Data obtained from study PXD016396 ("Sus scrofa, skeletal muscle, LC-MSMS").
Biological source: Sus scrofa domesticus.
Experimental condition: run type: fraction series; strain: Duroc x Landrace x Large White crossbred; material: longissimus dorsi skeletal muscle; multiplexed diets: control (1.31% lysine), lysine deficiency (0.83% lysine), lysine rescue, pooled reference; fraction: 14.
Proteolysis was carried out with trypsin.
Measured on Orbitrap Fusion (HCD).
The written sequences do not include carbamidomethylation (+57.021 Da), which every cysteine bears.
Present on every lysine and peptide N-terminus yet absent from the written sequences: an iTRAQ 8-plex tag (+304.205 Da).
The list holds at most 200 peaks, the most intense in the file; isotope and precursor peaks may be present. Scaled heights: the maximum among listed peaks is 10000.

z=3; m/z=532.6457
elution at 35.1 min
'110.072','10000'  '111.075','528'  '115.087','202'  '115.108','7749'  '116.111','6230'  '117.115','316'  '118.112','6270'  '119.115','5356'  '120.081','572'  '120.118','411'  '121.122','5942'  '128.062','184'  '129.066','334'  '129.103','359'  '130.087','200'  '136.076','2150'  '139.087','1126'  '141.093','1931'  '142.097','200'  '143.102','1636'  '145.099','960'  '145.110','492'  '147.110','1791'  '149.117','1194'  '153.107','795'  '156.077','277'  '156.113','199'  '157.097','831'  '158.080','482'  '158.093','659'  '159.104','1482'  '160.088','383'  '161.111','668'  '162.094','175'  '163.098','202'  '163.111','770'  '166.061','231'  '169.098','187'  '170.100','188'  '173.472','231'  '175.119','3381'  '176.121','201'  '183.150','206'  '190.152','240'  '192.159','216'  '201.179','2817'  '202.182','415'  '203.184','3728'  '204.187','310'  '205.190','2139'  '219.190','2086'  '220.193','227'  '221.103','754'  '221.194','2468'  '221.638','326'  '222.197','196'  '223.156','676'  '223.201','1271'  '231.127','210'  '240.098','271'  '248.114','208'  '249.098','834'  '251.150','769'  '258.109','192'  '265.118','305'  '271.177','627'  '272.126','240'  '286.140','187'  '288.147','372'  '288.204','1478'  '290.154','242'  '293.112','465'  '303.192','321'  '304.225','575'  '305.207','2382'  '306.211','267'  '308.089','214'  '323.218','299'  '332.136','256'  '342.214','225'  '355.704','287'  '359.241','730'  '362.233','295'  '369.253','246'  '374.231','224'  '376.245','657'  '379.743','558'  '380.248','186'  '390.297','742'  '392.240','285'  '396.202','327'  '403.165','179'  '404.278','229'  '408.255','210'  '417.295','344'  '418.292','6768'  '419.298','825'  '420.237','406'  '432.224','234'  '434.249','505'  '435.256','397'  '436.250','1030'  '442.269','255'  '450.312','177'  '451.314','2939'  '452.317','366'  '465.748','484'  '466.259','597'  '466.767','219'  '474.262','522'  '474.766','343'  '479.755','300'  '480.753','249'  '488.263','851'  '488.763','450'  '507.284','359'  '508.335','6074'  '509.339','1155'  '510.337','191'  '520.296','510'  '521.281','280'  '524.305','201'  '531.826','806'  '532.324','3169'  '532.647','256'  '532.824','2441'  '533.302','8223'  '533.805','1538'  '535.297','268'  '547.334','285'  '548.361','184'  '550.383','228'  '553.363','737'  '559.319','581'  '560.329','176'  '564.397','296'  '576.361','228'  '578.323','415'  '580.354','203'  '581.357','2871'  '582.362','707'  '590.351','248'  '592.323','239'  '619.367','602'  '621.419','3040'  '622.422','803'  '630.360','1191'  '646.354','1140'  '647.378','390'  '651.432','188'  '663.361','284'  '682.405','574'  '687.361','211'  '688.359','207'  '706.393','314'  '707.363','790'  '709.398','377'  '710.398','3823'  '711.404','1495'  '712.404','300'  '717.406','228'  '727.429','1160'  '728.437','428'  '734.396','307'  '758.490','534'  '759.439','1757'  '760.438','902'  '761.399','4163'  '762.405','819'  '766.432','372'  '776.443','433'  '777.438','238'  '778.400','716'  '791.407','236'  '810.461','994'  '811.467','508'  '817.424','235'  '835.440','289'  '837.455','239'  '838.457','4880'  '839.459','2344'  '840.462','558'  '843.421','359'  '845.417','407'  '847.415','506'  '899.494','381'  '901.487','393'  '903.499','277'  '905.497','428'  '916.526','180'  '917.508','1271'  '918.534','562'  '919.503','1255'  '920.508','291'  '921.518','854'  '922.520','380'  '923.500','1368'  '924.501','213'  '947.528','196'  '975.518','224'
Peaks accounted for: 451.314 [y1 +K], 508.335 [y2 +G], 621.419 [y3 +L], 379.743 [y4++ +H], 418.292 [b1 +L], 581.357 [b2 +Y], 710.398 [b3 +E], 838.457 [b4 +Q], 975.518 [b5 +H], 488.263 [b5++], 390.297 [a1], 553.363 [a2], 682.405 [a3], 810.461 [a4], 532.647 [prec+++], 110.072 [imm. H], 136.076 [imm. Y], 115.108 [reporter ion], 116.111 [reporter ion], 117.115 [reporter ion], 118.112 [reporter ion], 119.115 [reporter ion], 120.118 [reporter ion], 121.122 [reporter ion], 111.075 [imm. H isotope], 380.248 [y4++ isotope], 419.298 [b1 isotope], 452.317 [y1 isotope], 488.763 [b5++ isotope], 509.339 [y2 isotope], 582.362 [b2 isotope], 622.422 [y3 isotope], 711.404 [b3 isotope], 712.404 [b3 2nd isotope], 811.467 [a4 isotope], 839.459 [b4 isotope], 840.462 [b4 2nd isotope]
Putative peptide: LYEQHLGK, 99%
Modified residues: only the fixed ones; Formula: C59[13C]14H118N18[15N]2O19; Mass error: -8.7 ppm; Matched intensity: 45%; Precursor neutral mass: 1594.915 Da; Stretches of unproven order: none